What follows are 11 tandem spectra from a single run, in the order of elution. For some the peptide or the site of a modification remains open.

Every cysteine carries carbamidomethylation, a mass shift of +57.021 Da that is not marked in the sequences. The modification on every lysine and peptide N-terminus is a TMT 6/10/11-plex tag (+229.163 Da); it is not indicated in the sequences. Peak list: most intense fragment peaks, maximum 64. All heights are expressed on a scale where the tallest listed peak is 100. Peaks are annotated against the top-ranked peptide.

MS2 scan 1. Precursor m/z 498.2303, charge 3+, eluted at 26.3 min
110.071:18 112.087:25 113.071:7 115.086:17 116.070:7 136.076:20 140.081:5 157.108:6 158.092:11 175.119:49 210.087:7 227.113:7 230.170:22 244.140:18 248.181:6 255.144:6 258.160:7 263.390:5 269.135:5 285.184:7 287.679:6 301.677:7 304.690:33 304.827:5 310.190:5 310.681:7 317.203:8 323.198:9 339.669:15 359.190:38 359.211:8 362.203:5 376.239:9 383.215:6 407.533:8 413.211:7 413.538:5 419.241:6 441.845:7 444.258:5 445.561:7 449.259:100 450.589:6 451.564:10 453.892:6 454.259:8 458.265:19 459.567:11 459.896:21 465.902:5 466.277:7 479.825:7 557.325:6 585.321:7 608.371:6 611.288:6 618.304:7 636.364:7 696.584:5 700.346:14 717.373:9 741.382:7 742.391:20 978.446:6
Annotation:
- y1+ +R, 175.119
- b1+ +E, 359.211
- b2++ +R, 258.160
- b3++ +S, 301.677
- b4+ +D, 717.373
- b4++, 359.190
- y1-H2O+, 157.108
- y1-NH3+, 158.092
- y2-H3PO4+, 244.140
- y5-H3PO4++, 339.669
- b3-NH3+, 585.321
- b4-NH3+, 700.346
- b6-NH3+, 978.446
- R-NH3 immonium, 112.087
- Y immonium, 136.076
- intact tag, 230.170
Top hit: ERSDYDRS[Phospho]R (confidence 90%)

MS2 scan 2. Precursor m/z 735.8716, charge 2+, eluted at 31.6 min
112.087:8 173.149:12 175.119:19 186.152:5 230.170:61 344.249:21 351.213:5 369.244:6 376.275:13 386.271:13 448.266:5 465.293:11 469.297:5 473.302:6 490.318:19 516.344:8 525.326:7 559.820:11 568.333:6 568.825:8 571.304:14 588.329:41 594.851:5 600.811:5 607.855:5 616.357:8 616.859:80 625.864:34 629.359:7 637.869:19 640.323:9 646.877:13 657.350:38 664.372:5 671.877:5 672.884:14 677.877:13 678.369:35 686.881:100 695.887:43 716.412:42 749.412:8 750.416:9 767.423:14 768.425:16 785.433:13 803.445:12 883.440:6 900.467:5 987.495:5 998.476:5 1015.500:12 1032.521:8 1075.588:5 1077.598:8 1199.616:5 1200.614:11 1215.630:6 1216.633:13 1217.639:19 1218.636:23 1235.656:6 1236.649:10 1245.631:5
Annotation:
- y1+ +K, 376.275
- y2+ +N, 490.318
- y4+ +PE, 716.412
- b1+ +R, 386.271
- b2+ +S, 473.302
- b3+ +D, 588.329
- y5-H3PO4+, 785.433
- y6-H3PO4+, 900.467
- y7-H3PO4+, 987.495
- b3-NH3+, 571.304
- b4-H3PO4+, 657.350
- b6-H3PO4+, 883.440
- precursor-H3PO4++, 686.881
- R-NH3 immonium, 112.087
- intact tag, 230.170
Top hit: RSDS[Phospho]PENK (confidence 99%)

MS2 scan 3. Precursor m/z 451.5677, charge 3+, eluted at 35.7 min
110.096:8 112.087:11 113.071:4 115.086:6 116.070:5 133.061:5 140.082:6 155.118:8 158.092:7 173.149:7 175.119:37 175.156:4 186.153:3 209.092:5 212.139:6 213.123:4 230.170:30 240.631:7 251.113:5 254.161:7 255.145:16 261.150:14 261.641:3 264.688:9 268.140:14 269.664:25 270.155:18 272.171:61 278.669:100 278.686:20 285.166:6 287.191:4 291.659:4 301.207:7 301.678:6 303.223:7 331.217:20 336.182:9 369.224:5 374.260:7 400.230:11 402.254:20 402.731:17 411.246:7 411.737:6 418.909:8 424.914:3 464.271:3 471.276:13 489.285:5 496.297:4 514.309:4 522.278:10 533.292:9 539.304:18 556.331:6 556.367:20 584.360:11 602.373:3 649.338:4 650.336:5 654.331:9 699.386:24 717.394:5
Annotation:
- y1+ +R, 175.119
- y2+ +P, 272.171
- y4+ +QR, 556.331
- y4++, 278.669
- b1+ +A, 301.207
- y1-NH3+, 158.092
- y2-H2O+, 254.161
- y2-NH3+, 255.145
- y3-NH3+, 411.246
- y4-NH3+, 539.304
- y4-NH3++, 270.155
- b5-H3PO4+, 699.386
- precursor-H3PO4+++, 418.909
- QR internal, 285.166
- R-NH3 immonium, 112.087
- intact tag, 230.170
Top hit: ALESS[Phospho]QRPR (confidence 80%); alternatively ALES[Phospho]SQRPR (confidence 15%)
The fragments leave the site open.

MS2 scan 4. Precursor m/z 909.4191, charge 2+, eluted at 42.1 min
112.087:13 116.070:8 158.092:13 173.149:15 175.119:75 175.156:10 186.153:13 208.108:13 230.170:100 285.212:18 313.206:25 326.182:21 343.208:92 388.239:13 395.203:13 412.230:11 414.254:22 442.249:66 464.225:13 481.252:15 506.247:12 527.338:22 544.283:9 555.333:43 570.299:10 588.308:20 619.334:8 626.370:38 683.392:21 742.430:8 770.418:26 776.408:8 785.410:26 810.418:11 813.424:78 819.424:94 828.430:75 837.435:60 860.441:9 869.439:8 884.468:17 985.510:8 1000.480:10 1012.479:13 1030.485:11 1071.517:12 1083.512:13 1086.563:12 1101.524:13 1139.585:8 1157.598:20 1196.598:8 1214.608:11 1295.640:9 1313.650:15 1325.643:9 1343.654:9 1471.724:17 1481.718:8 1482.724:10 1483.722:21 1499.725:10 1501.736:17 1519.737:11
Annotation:
- y1+ +R, 175.119
- y3+ +PA, 343.208
- b2+ +M[Oxidation]E, 506.247
- b3+ +L, 619.334
- y1-NH3+, 158.092
- y3-NH3+, 326.182
- y4-H3PO4+, 412.230
- y6-H3PO4+, 570.299
- y11-H3PO4+, 1030.485
- y12-H3PO4+, 1101.524
- y13-H3PO4+, 1214.608
- y14-H3PO4+, 1343.654
- b2-CH4SO+, 442.249
- b3-CH4SO+, 555.333
- b4-CH4SO+, 626.370
- b5-CH4SO+, 683.392
- b7-CH4SO+, 884.468
- b8-CH4SO+, 985.510
- b9-CH4SO+, 1086.563
- b10-CH4SO+, 1157.598
- precursor-H3PO4++, 860.441
- R-NH3 immonium, 112.087
- intact tag, 230.170
Top hit: M[Oxidation]ELAGSNTTASS[Phospho]PAR (confidence 65%); alternatively M[Oxidation]ELAGS[Phospho]NTTASSPAR (confidence 15%); alternatively M[Oxidation]ELAGSNTT[Phospho]ASSPAR (confidence 10%); alternatively M[Oxidation]ELAGSNT[Phospho]TASSPAR (confidence 5%)
The fragments leave the site open.

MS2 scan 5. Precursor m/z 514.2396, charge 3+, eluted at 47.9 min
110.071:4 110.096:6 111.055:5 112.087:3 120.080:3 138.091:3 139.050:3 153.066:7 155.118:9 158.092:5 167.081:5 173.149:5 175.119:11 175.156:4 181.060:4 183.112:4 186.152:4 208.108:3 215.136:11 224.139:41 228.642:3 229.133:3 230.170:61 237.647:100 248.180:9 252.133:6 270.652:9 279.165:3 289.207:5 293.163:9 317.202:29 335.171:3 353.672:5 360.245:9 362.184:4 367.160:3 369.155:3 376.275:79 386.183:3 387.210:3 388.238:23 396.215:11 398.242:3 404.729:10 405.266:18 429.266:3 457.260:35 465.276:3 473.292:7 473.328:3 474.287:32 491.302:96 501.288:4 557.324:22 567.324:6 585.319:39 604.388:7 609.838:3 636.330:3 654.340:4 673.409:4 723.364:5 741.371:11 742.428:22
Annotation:
- y1+ +K, 376.275
- y2+ +D, 491.302
- y3+ +L, 604.388
- b1+ +S, 317.202
- b2+ +A, 388.238
- y2-H2O+, 473.292
- y4-H3PO4+, 673.409
- b3-H3PO4+, 457.260
- b4-H3PO4+, 585.319
- a1+, 289.207
- a2+, 360.245
- intact tag, 230.170
Top hit: SAS[Phospho]QSS[Phospho]LDK (confidence 70%); alternatively SAS[Phospho]QS[Phospho]SLDK (confidence 30%)
The fragments leave the site open.

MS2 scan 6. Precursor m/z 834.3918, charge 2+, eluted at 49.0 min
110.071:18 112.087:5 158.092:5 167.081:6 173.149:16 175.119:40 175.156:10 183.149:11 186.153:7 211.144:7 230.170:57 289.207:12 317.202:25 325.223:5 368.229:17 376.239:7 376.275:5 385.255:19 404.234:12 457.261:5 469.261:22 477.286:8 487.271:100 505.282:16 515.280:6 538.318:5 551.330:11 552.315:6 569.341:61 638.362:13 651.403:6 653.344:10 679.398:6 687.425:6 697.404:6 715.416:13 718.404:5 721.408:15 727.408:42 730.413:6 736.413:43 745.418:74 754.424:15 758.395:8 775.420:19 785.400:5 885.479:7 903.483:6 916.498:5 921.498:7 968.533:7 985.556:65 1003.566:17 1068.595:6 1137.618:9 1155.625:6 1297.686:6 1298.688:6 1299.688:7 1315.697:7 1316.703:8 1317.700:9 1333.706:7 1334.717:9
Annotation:
- y1+ +R, 175.119
- y3+ +PI, 385.255
- y5+ +PS, 569.341
- b1+ +S, 317.202
- b2+ +S, 404.234
- y1-NH3+, 158.092
- y3-NH3+, 368.229
- y5-H2O+, 551.330
- y5-NH3+, 552.315
- y6-H3PO4+, 638.362
- y7-H3PO4+, 775.420
- y9-H3PO4+, 985.556
- b3-H3PO4+, 487.271
- b5-H3PO4+, 697.404
- a1+, 289.207
- a2+, 376.239
- precursor-H3PO4++, 785.400
- PL-CO internal, 183.149
- PL internal, 211.144
- H immonium, 110.071
- R-NH3 immonium, 112.087
- intact tag, 230.170
Top hit: SST[Phospho]PLHS[Phospho]PSPIR (confidence 95%)

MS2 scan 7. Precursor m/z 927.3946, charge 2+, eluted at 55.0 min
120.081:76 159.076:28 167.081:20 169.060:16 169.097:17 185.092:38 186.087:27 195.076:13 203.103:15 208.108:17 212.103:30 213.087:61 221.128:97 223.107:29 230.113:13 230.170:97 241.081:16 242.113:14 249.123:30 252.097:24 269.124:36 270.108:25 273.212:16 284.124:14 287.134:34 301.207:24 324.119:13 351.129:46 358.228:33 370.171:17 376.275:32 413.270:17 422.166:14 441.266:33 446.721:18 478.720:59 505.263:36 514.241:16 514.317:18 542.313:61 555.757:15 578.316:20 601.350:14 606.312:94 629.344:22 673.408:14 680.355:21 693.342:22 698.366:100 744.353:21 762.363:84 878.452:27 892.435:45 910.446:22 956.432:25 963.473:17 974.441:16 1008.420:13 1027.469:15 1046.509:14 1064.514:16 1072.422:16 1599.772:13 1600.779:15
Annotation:
- y2+ +FG, 223.107
- b1+ +A, 301.207
- b2+ +G, 358.228
- b3+ +M[Oxidation], 505.263
- b4+ +T, 606.312
- b5+ +S, 693.342
- b8+ +S[Phospho]PD, 1072.422
- b3-CH4SO+, 441.266
- b4-CH4SO+, 542.313
- b5-CH4SO+, 629.344
- b6-H3PO4+, 762.363
- b8-H3PO4+, 974.441
- b8-CH4SO+, 1008.420
- a1+, 273.212
- a4+, 578.316
- TGQ-H2O internal, 269.124
- PDA internal, 284.124
- TGQ internal, 287.134
- F immonium, 120.081
- intact tag, 230.170
Top hit: AGM[Oxidation]TSS[Phospho]PDATTGQTFG (confidence 98%)

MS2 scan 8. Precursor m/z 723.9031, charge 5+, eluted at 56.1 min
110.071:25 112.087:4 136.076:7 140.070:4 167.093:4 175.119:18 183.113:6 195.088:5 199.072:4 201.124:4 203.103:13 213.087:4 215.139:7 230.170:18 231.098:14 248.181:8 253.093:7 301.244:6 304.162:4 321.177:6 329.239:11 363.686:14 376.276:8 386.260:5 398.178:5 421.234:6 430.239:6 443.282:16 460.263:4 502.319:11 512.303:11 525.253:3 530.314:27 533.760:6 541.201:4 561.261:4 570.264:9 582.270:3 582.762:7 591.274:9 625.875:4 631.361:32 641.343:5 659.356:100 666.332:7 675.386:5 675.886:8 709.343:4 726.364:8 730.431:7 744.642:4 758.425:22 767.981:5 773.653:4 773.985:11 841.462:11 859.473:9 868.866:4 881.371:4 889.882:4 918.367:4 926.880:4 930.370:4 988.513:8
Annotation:
- y1+ +R, 175.119
- y2+ +E, 304.162
- y3+ +R, 460.263
- y5+ +HE, 726.364
- y5++, 363.686
- b1+ +V, 329.239
- b2+ +G, 386.260
- b3+ +G, 443.282
- b4+ +S, 530.314
- b5+ +E, 659.356
- b6+ +V, 758.425
- b7+ +T, 859.473
- b8+ +E, 988.513
- y5-NH3+, 709.343
- y8-H3PO4++, 533.760
- y9-H3PO4++, 591.274
- b4-H2O+, 512.303
- b5-H2O+, 641.343
- b7-H2O+, 841.462
- a1+, 301.244
- a4+, 502.319
- a5+, 631.361
- a6+, 730.431
- GH-CO internal, 167.093
- VT-H2O internal, 183.113
- GH internal, 195.088
- VT internal, 201.124
- TE-CO internal, 203.103
- TE-H2O internal, 213.087
- TE internal, 231.098
- HD internal, 253.093
- H immonium, 110.071
- R-NH3 immonium, 112.087
- Y immonium, 136.076
- intact tag, 230.170
Top hit: VGGSEVTELSGS[Phospho]GHDSSYYDDRS[Phospho]DHERER (confidence 15%); alternatively VGGSEVTELSGSGHDSSY[Phospho]YDDRS[Phospho]DHERER (confidence 15%); alternatively VGGSEVTELSGSGHDS[Phospho]SYYDDRS[Phospho]DHERER (confidence 15%); alternatively VGGSEVTELS[Phospho]GSGHDSSYYDDRS[Phospho]DHERER (confidence 15%); alternatively other (confidence 40%)
The fragments leave the site open.

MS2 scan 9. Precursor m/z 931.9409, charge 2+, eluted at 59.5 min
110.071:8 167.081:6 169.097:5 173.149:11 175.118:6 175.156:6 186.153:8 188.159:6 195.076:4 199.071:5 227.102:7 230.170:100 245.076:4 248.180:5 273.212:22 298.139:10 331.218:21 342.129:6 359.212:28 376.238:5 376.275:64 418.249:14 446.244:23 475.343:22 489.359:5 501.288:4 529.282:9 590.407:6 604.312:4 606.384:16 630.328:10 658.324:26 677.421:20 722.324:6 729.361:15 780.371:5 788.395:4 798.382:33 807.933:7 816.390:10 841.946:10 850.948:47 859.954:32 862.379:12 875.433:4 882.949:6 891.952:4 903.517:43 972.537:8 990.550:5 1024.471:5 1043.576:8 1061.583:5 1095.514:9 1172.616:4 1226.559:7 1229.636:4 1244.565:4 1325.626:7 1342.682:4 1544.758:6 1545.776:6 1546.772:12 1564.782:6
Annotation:
- y1+ +K, 376.275
- y2+ +V, 475.343
- y3+ +M, 606.384
- y4+ +A, 677.421
- y6+ +PE, 903.517
- b1+ +E, 359.212
- b2+ +S, 446.244
- b4+ +M[Oxidation]E, 722.324
- y7-H3PO4+, 972.537
- y8-H3PO4+, 1043.576
- y9-H3PO4+, 1172.616
- b3-CH4SO+, 529.282
- b4-CH4SO+, 658.324
- b5-CH4SO+, 729.361
- b6-H3PO4+, 862.379
- a1+, 331.218
- a2+, 418.249
- precursor-H3PO4++, 882.949
- PEA internal, 298.139
- intact tag, 230.170
Top hit: ESM[Oxidation]EAS[Phospho]PEAMVK (confidence 99%)

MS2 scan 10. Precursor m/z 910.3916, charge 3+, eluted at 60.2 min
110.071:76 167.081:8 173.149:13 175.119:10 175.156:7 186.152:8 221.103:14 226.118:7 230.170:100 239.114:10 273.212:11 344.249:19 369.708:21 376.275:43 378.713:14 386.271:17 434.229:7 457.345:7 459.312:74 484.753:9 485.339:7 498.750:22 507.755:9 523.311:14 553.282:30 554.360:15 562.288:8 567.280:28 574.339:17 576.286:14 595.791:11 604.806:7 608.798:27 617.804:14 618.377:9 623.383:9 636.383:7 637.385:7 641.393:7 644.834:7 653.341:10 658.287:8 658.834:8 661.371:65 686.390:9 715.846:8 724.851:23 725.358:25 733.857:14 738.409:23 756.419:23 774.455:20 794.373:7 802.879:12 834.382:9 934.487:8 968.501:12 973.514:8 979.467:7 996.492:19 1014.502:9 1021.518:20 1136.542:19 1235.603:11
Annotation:
- y1+ +K, 376.275
- y2+ +M[Oxidation], 523.311
- b1+ +R, 386.271
- b2+ +V, 485.339
- y2-CH4SO+, 459.312
- y3-CH4SO+, 574.339
- y4-CH4SO+, 661.371
- y5-CH4SO+, 774.455
- y6-CH4SO+, 934.487
- b3-H2O+, 554.360
- b4-H3PO4+, 641.393
- b5-H3PO4+, 756.419
- b5-H3PO4++, 378.713
- b7-H3PO4+, 1014.502
- b7-H3PO4++, 507.755
- b8-H3PO4++, 576.286
- b11-H3PO4++, 733.857
- a2+, 457.345
- H immonium, 110.071
- intact tag, 230.170
Top hit: RVSS[Phospho]DEEHTVDS[Phospho]CISDM[Oxidation]K (confidence 45%); alternatively RVS[Phospho]SDEEHTVDS[Phospho]CISDM[Oxidation]K (confidence 40%)
The fragments leave the site open.

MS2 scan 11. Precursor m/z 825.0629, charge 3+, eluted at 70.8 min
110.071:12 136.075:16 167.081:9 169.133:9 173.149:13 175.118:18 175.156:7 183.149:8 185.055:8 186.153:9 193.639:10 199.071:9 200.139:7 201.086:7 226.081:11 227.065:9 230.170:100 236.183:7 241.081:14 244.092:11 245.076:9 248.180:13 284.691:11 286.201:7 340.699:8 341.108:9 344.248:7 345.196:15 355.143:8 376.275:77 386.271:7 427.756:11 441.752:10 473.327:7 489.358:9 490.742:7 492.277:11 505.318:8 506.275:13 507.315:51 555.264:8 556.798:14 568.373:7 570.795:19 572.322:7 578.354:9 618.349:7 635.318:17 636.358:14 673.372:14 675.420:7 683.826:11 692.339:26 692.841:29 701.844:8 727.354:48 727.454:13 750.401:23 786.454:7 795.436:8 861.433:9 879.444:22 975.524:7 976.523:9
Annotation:
- y1+ +K, 376.275
- y2+ +M, 507.315
- y3+ +E, 636.358
- y4+ +N, 750.401
- y5+ +E, 879.444
- b1+ +R, 386.271
- b1++, 193.639
- b6++, 490.742
- b7++ +E, 555.264
- y3-H2O+, 618.349
- y5-H2O+, 861.433
- b3-H3PO4+, 568.373
- b3-H3PO4++, 284.691
- b6-H3PO4++, 441.752
- b7-H3PO4++, 506.275
- b8-H3PO4++, 570.795
- b9-H3PO4++, 635.318
- b10-H3PO4++, 692.339
- intact tag, 230.170
- b10-H3PO4++ M+1, 692.841
Top hit: RLS[Phospho]EGQEEENLENEMK (confidence 99%)

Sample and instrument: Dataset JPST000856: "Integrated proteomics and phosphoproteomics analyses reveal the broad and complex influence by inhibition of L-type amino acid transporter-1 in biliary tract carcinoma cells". Sampled organism(s): Homo sapiens. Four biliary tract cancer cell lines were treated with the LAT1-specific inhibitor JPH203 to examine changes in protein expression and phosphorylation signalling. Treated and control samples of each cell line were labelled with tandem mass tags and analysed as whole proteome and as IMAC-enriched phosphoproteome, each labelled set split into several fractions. Recorded for this sample: strain: KKU-055; material: biliary tract cancer cells; extract: IMAC phosphopeptide enrichment. Cleavage enzyme: trypsin. The data come from Q Exactive.